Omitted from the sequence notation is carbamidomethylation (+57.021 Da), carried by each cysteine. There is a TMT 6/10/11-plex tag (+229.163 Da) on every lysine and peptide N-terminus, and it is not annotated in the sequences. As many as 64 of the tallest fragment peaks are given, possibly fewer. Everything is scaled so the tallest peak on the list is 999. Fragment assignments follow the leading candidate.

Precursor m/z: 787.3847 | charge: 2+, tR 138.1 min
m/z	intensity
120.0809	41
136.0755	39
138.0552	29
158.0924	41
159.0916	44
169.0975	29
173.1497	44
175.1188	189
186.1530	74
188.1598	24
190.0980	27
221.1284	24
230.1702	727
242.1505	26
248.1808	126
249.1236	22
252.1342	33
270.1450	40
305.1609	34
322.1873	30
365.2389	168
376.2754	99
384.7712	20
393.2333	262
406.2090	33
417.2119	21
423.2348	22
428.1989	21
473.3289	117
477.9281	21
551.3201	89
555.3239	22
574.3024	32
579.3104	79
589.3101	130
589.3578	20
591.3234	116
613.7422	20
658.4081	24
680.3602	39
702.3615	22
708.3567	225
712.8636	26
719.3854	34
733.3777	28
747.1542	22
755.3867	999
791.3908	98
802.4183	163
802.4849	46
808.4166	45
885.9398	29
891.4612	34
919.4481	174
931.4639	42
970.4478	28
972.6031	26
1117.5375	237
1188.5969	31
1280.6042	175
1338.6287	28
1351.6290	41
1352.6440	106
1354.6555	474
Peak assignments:
m/z 175.1188: y1
m/z 322.1873: y2
m/z 423.2348: y3
m/z 591.3234: y5
m/z 719.3854: y6
m/z 393.2333: b1
m/z 579.3104: b2
m/z 708.3567: b3
m/z 158.0924: y1-NH3
m/z 305.1609: y2-NH3
m/z 406.2090: y3-NH3
m/z 574.3024: y5-NH3
m/z 702.3615: y6-NH3
m/z 802.4183: y7-CH4SO
m/z 931.4639: y8-CH4SO
m/z 1117.5375: y9-CH4SO
m/z 791.3908: b4-CH4SO
m/z 919.4481: b5-CH4SO
m/z 365.2389: a1
m/z 551.3201: a2
m/z 680.3602: a3
m/z 755.3867: precursor-CH4SO^2
m/z 252.1342: internal-PAT-H2O
m/z 270.1450: internal-PAT
m/z 417.2119: internal-PATF
m/z 120.0809: Imm-F
m/z 136.0755: Imm-Y
m/z 159.0916: Imm-W
m/z 230.1702: cleaved tag
Possible identities:
#1 YWEM(+15.99)QPATFR | 99%
Molecular formula: C70[13C]4H105N16[15N]O19S
Theoretical neutral mass: 1572.7598 Da
Explained intensity: 66%
Bonds covered: 8 of 9
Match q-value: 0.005
From protein: Asporin (ASPN, Q9BXN1)
Residues: 356-365
Neutral mass: 1572.755 Da

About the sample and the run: The sample material stems from Homo sapiens. Recorded for this sample: material: lung tissue; clinical group: never-smoker lung adenocarcinoma without EGFR or ALK alteration; extract: tryptic peptides, high-pH reversed-phase fraction, global proteome; fraction: 19. The protein sample was treated with trypsin for digestion. Acquisition: HCD on Q Exactive.